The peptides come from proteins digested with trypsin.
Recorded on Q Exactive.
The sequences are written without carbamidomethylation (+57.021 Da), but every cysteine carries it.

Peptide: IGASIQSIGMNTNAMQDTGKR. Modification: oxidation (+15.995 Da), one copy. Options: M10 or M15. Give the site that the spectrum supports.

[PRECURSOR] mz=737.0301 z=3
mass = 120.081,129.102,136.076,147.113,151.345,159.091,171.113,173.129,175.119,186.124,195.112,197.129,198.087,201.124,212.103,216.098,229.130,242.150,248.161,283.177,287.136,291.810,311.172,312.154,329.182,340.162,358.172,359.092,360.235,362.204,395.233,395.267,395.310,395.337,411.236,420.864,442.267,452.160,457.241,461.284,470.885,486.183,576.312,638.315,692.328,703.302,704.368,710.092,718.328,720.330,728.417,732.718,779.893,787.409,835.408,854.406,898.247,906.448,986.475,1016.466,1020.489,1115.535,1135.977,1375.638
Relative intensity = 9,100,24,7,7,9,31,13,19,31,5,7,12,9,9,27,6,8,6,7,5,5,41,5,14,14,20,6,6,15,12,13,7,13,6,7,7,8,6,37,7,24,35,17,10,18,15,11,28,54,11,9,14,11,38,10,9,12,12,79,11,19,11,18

The peptide is IGASIQSIGM[+15.9949]NTNAMQDTGKR; the site is M10. Localization to M10 is in line with y7 at 835.408, y8 at 906.448 and y9 at 1020.489; localization to M15 is not.

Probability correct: 0.99
Annotation: 171.113 is b2, 175.119 is y1, 198.087 is int GAS-18, 216.098 is int GAS, 242.150 is b3, 287.136 is int TNA, 311.172 is b4-18, 329.182 is b4, 360.235 is y3, 442.267 is b5, 461.284 is y4, 576.312 is y5, 704.368 is y6, 835.408 is y7, 906.448 is y8, 1020.489 is y9, 1375.638 is y13-64